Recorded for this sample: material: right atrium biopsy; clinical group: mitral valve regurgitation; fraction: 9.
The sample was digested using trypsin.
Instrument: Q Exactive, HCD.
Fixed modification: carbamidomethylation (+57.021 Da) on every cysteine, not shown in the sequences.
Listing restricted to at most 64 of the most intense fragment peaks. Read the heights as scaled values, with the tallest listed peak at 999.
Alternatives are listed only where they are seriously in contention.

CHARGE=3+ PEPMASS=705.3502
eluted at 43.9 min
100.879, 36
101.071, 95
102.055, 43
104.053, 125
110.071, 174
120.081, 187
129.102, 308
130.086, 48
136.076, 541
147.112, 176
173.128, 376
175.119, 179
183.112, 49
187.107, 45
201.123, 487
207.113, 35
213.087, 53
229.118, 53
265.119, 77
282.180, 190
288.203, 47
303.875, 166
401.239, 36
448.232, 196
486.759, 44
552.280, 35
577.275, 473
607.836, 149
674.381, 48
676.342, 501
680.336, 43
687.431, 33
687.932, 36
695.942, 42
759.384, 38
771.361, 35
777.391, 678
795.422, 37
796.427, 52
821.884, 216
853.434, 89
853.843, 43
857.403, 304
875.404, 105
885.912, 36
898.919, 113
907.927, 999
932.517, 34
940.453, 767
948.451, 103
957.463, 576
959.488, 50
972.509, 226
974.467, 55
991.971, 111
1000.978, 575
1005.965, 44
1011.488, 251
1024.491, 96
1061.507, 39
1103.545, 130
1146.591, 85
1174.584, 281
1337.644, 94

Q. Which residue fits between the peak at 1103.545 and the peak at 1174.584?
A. The residue mass of alanine (A) is 71.037, which matches the gap of 71.039.

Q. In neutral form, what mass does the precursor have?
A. 2113.029 Da, found by subtracting 1.00728 from the m/z and multiplying the difference by 3.

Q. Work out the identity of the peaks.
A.
m/z 102.055: immonium E
m/z 104.053: immonium M
m/z 136.076: immonium Y
m/z 173.128: a2
m/z 175.119: y1
m/z 183.112: b2-H2O
m/z 187.107: internal-SV
m/z 201.123: b2
m/z 229.118: internal-VE
m/z 265.119: internal-YT
m/z 282.180: b3-H2O
m/z 288.203: y2
m/z 401.239: b4
m/z 448.232: y3
m/z 486.759: b9++
m/z 552.280: b10++
m/z 577.275: y4
m/z 676.342: y5
m/z 759.384: y6-H2O
m/z 771.361: y12++
m/z 777.391: y6
m/z 821.884: y13++
m/z 857.403: y14++
m/z 898.919: y15-H2O++
m/z 907.927: y15++
m/z 940.453: y7
m/z 948.451: y16-H2O++
m/z 957.463: y16++
m/z 972.509: b9
m/z 991.971: y17-H2O++
m/z 1000.978: y17++
m/z 1011.488: y8
m/z 1103.545: b10
m/z 1146.591: a11
m/z 1174.584: b11
m/z 1337.644: b12

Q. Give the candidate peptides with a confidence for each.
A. LSVTATRENMAYTVECLR (prob. 99%)

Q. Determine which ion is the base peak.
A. You are looking at y15++ at m/z 907.927, which corresponds to the last 15 residues (TATRENMAYTVECLR), charge 2+.